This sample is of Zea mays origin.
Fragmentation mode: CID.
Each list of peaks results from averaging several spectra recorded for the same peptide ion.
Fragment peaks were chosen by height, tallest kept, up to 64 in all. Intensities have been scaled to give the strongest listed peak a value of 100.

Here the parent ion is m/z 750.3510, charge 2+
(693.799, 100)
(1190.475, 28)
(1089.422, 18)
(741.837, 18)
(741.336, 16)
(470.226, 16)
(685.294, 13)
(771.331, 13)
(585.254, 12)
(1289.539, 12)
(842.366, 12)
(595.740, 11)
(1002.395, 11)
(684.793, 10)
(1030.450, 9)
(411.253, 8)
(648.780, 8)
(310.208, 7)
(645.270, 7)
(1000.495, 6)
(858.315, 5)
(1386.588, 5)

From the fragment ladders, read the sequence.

Precursor m/z 750.3510, charge 2+, neutral mass 1498.687 Da.

y series, read from the C-terminus, starting from water plus a proton (19.018):
y? 470.226: +451.208 = an unassigned stretch
y? 585.254: +115.028 = D
y? 771.331: +186.077 = W
y? 842.366: +71.035 = A
y? 1002.395: +160.029 = possibly C + G (order not shown)
y? 1089.422: +87.027 = S
y? 1190.475: +101.053 = T
y? 1289.539: +99.064 = V
y? 1386.588: +97.049 = P
Last y ion to whole peptide (MH+): 113.11 = L/I

From a start of one proton (1.007), the b ions read from the N-terminal end:
b? 310.208: +309.201 = an unassigned stretch
b? 411.253: +101.045 = T
b? 1030.450: +619.197 = an unassigned stretch
Delta (MH+ - H2O - last b): 451.23 = an unassigned stretch

These singly charged ions give only part of the sequence: LPVTS[160.029]AWD[451.208]. I and L are not distinguished.

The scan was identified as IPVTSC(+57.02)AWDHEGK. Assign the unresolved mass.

160.029: C(+57.02), 160.031 by calculation
451.208: HEGK, 451.218 by calculation
Total: 1498.687 Da calculated, 1498.687 Da from the precursor.

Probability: 99%
Fragment matches:
- b3, 310.208
- b4, 411.253
- y4, 470.226
- y5, 585.254
- y10²⁺, 595.740
- y11²⁺, 645.270
- b11²⁺, 648.780
- y12-H2O²⁺, 684.793
- y12-H2O²⁺ M+1, 685.294
- y12²⁺, 693.799
- parent-H2O²⁺, 741.336
- parent-H2O²⁺ M+1, 741.837
- y6, 771.331
- y7, 842.366
- y8, 1002.395
- b9, 1030.450
- y9, 1089.422
- y10, 1190.475
- y11, 1289.539
- y12, 1386.588